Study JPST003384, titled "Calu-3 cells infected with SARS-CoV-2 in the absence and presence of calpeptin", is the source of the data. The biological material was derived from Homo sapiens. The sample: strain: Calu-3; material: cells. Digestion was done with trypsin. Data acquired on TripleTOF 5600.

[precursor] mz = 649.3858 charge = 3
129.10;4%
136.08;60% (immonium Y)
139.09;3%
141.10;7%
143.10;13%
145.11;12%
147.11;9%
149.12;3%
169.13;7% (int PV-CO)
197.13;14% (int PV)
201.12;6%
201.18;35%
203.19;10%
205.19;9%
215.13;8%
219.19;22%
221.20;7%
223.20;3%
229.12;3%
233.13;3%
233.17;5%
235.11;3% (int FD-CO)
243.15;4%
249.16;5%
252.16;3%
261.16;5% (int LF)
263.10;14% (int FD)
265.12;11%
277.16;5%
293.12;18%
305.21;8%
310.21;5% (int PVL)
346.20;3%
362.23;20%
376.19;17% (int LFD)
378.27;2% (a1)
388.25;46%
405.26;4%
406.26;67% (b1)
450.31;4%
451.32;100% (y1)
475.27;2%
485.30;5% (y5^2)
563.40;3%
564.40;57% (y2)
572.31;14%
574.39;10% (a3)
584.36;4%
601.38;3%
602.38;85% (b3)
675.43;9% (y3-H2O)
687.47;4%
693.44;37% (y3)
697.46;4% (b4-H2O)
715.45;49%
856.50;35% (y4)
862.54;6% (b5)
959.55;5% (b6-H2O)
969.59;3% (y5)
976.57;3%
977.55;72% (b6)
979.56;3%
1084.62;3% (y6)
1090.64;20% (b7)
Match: (+304.21)-TPVLFDIYEIK(+304.21)
Match confidence: 99%
Mods: an iTRAQ 8-plex tag on the N-terminus and an iTRAQ 8-plex tag on K11
Formula: C79[13C]14H148N18[15N]2O24
Mass error: -1.5 ppm
Matched intensity: 63%
Backbone bonds with an ion: 8 of 10
Protein match: Annexin A11 (ANXA11, P50995)
Position in protein: 272-282
Taxon: Homo sapiens
Neutral mass: 1945.136 Da